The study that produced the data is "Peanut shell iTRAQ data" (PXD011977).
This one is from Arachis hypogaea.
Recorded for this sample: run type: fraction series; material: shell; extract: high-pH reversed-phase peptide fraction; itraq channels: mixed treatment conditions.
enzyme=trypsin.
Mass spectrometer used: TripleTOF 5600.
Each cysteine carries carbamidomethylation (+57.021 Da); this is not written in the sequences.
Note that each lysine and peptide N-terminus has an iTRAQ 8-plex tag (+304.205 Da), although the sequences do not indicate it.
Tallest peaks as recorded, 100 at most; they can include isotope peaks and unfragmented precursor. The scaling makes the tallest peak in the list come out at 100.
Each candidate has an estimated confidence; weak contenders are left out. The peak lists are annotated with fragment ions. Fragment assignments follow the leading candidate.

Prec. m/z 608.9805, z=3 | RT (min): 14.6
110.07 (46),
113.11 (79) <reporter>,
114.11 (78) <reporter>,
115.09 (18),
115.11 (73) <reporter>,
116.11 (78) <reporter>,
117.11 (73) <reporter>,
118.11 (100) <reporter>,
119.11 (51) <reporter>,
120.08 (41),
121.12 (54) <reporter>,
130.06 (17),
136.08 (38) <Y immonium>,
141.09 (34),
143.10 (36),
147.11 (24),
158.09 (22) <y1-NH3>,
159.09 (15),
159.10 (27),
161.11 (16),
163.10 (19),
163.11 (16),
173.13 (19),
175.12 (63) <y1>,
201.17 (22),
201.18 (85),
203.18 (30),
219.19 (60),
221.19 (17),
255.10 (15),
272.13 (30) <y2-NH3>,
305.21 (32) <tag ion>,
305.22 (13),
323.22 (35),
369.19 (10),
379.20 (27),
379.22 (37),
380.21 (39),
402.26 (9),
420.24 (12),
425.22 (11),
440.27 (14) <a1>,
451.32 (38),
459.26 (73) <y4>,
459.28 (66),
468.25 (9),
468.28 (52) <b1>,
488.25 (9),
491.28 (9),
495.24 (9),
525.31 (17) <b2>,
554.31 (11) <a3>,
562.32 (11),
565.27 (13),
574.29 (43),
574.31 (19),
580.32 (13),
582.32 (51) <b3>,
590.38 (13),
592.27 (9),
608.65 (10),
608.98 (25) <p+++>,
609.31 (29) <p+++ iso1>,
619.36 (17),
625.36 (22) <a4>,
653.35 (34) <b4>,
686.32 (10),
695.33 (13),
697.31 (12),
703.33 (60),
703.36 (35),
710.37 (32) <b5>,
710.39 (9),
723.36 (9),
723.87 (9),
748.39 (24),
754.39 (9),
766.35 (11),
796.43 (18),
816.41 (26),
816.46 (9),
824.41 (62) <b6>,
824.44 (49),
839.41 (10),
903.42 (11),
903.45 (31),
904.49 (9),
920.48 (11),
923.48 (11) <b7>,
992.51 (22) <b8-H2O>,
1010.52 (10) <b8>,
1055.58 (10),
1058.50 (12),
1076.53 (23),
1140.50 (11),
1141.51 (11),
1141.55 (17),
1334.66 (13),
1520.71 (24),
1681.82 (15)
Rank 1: YGGAGNVSIENGLNR (good, 90%)
PTMs: only the fixed ones; Formula: C70[13C]7H125N24[15N]O26; Calculated monoisotopic mass: 1823.9433 Da; Bonds covered: 10 of 14; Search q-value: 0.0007; Protein match: 4-alpha-glucanotransferase (Ahy_B06g083622, A0A444YQ95); Stretches of unproven order: I9-N11, G12-N14